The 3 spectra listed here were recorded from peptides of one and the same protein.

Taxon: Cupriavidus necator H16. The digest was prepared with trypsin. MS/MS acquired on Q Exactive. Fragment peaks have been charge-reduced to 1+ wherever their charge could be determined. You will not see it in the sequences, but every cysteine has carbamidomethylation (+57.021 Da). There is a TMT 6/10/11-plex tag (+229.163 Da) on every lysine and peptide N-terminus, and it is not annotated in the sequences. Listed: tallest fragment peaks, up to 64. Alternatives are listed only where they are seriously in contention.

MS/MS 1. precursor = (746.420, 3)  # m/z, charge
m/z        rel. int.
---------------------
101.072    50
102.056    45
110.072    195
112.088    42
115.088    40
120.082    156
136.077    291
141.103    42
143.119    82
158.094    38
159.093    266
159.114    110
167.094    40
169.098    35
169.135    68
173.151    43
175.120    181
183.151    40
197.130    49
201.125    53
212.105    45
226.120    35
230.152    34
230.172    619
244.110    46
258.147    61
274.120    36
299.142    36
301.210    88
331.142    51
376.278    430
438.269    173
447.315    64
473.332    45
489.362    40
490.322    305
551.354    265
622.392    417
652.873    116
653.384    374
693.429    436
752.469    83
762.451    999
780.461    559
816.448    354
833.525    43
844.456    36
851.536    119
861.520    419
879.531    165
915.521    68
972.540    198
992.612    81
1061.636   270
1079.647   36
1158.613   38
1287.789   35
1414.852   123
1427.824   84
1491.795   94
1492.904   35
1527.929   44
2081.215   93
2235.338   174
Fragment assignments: 376.278 -> y1; 490.322 -> y2; 653.384 -> y3; 816.448 -> y4; 915.521 -> y5; 972.540 -> y6; 1158.613 -> y7; 301.210 -> b1; 438.269 -> b2; 551.354 -> b3; 622.392 -> b4; 693.429 -> b5; 780.461 -> b6; 879.531 -> b7; 992.612 -> b8; 1079.647 -> b9; 762.451 -> b6-H2O; 861.520 -> b7-H2O; 1061.636 -> b9-H2O; 652.873 -> b11-H2O++; 752.469 -> a6; 851.536 -> a7; 201.125 -> internal IS; 244.110 -> internal WG; 258.147 -> internal ASV; 274.120 -> internal SW; 331.142 -> internal SWG; 110.072 -> immonium H; 136.077 -> immonium Y; 159.093 -> immonium W; 230.172 -> whole tag
Likeliest peptide: AHLAASVISWGVYYNK
Conf.: 0.99
Close rivals: none found

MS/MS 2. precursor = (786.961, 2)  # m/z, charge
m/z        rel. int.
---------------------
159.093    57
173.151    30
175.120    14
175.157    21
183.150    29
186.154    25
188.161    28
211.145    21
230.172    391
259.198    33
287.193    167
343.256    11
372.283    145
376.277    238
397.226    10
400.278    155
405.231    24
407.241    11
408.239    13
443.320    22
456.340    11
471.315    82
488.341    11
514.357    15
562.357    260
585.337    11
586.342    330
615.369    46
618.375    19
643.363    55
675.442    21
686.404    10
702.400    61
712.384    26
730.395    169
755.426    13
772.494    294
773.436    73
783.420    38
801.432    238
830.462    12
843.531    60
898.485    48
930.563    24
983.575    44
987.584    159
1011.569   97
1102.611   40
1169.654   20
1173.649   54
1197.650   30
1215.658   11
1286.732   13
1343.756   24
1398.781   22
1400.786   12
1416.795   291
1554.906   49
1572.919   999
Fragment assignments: 376.277 -> y1; 562.357 -> y2; 675.442 -> y3; 772.494 -> y4; 843.531 -> y5; 930.563 -> y6; 987.584 -> y7; 1102.611 -> y8; 1173.649 -> y9; 1286.732 -> y10; 287.193 -> b1; 400.278 -> b2; 471.315 -> b3; 586.342 -> b4; 643.363 -> b5; 730.395 -> b6; 801.432 -> b7; 898.485 -> b8; 1011.569 -> b9; 1197.650 -> b10; 712.384 -> b6-H2O; 783.420 -> b7-H2O; 259.198 -> a1; 372.283 -> a2; 443.320 -> a3; 615.369 -> a5; 702.400 -> a6; 773.436 -> a7; 983.575 -> a9; 1169.654 -> a10; 1572.919 -> prec; 183.150 -> internal PI-CO; 211.145 -> internal PI; 397.226 -> internal PIW; 159.093 -> immonium W; 230.172 -> whole tag
Likeliest peptide: GIADGSAPIWK
Conf.: 0.99
Close rivals: none found

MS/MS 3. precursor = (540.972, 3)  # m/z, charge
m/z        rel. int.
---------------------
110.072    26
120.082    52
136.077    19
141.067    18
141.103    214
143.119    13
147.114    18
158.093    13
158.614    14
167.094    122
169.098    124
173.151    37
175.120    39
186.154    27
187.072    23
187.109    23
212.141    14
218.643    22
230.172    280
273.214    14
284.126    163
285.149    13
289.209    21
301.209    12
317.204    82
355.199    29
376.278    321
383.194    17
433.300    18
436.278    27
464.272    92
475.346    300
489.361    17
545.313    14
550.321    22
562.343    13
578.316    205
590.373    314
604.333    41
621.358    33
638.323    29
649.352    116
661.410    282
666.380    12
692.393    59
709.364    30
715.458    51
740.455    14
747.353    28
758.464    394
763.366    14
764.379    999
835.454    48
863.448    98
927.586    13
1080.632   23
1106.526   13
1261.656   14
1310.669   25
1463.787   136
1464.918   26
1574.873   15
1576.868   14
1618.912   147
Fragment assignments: 376.278 -> y1; 475.346 -> y2; 590.373 -> y3; 661.410 -> y4; 758.464 -> y5; 317.204 -> b1; 464.272 -> b2; 578.316 -> b3; 649.352 -> b4; 764.379 -> b5; 863.448 -> b6; 740.455 -> y5-H2O; 747.353 -> b5-NH3; 289.209 -> a1; 436.278 -> a2; 550.321 -> a3; 621.358 -> a4; 835.454 -> a6; 141.103 -> internal PA-CO; 169.098 -> internal PA; 187.072 -> internal AD; 284.126 -> internal PAD; 383.194 -> internal ADVP; 120.082 -> immonium F; 230.172 -> whole tag
Likeliest peptide: SFNADVPADVK
Conf.: 0.99
Close rivals: none found

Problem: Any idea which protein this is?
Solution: ABC-type transporter, periplasmic component (H16_A0935, Q0KD40).

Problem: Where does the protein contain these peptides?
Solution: AHLAASVISWGVYYNK (270-285), SFNADVPADVK (313-323), GIADGSAPIWK (332-342).

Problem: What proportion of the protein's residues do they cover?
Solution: That is 38 of 381 residues, so 10%.